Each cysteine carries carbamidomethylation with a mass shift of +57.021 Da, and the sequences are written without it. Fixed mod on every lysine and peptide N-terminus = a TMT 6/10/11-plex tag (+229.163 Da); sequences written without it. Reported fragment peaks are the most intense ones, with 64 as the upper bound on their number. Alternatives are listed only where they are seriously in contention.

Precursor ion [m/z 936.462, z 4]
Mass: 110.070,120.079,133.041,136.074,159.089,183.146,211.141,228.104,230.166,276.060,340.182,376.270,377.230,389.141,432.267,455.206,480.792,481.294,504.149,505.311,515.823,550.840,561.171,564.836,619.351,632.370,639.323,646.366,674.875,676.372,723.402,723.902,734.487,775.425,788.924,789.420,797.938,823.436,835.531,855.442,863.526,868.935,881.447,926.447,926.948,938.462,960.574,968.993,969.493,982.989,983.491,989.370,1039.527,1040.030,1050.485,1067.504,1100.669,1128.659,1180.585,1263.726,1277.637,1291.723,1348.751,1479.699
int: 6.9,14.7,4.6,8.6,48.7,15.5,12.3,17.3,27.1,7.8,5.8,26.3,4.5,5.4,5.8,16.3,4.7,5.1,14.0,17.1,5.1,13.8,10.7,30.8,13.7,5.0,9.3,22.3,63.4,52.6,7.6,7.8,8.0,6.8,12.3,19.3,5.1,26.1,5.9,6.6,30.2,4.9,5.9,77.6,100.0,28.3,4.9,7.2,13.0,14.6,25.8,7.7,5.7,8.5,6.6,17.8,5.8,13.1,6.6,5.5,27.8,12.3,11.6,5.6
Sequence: FKEPPAYGPMCDILWSDPLEDFGNEK (0.99)
Modified residues: only the fixed ones
Matched intensity: 89%
Cleavages seen: 23 of 25
From protein: Protein phosphatase 3 catalytic subunit alpha (Ppp3ca, P63328)
Neutral mass: 3741.819 Da
Stretches of unproven order: P5-A6, S16-D17
Labelled peaks: 120.079 is Imm-F, 133.041 is Imm-C(cam), 136.074 is Imm-Y, 159.089 is Imm-W, 183.146 is int(PL-CO), 211.141 is int(PL), 230.166 is cleaved tag, 276.060 is int(CD), 340.182 is int(PLE), 376.270 is y1, 377.230 is b1, 389.141 is int(CDI), 432.267 is b3²⁺, 455.206 is int(DPLE), 480.792 is b4²⁺, 481.294 is b4²⁺ 13C, 504.149 is int(PMCD), 505.311 is y2, 564.836 is b6²⁺, 619.351 is y3, 639.323 is y9²⁺, 646.366 is b7²⁺, 674.875 is b8²⁺, 676.372 is y4, 723.402 is b9²⁺, 723.902 is b9²⁺ 13C, 734.487 is b2, 788.924 is b10²⁺, 789.420 is b10²⁺ 13C, 823.436 is y5, 835.531 is a3, 863.526 is b3, 868.935 is b11²⁺, 926.447 is b12²⁺, 926.948 is b12²⁺ 13C, 938.462 is y6, 960.574 is b4, 982.989 is b13²⁺, 983.491 is b13²⁺ 13C, 1039.527 is b14²⁺, 1040.030 is b14²⁺ 13C, 1050.485 is y7-NH3, 1067.504 is y7, 1100.669 is a6, 1128.659 is b6, 1180.585 is y8, 1263.726 is a7, 1277.637 is y9, 1291.723 is b7, 1348.751 is b8, 1479.699 is y11

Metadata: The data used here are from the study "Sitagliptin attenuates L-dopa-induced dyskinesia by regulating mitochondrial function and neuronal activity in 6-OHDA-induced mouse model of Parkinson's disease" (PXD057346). Species: Mus musculus. Sample conditions: run type: fraction series; material: striatum; mixed conditions: vehicle + L-dopa and sitagliptin + L-dopa; fraction: fraction 07. The protease here was trypsin. Precursors were fragmented using HCD; instrument: Orbitrap Exploris 240.